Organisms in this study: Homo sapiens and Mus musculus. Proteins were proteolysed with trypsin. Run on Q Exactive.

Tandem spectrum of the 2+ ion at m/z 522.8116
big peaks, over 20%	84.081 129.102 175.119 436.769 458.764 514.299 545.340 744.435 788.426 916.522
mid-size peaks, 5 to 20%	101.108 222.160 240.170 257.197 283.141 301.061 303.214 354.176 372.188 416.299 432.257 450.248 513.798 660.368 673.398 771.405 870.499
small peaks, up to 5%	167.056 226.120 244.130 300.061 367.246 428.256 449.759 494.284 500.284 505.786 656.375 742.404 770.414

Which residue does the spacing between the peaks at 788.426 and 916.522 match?
The match is lysine (K): gap 128.096, residue mass 128.095.

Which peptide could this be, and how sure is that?
* KKQDELKR [secure, 99%]

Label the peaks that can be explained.
Imm-K-NH3 (84.081), a1 (101.108), y1 (175.119), b2-NH3 (240.170), b2 (257.197), y2 (303.214), b3-H2O (367.246), internal-KQD (372.188), y3 (416.299), y7-H2O(2+) (449.759), y7-NH3(2+) (450.248), y7(2+) (458.764), b4 (500.284), prec-NH3(2+) (514.299), y4 (545.340), y5 (660.368), b6 (742.404), y6-H2O (770.414), y6-NH3 (771.405), y6 (788.426), b7 (870.499), y7 (916.522)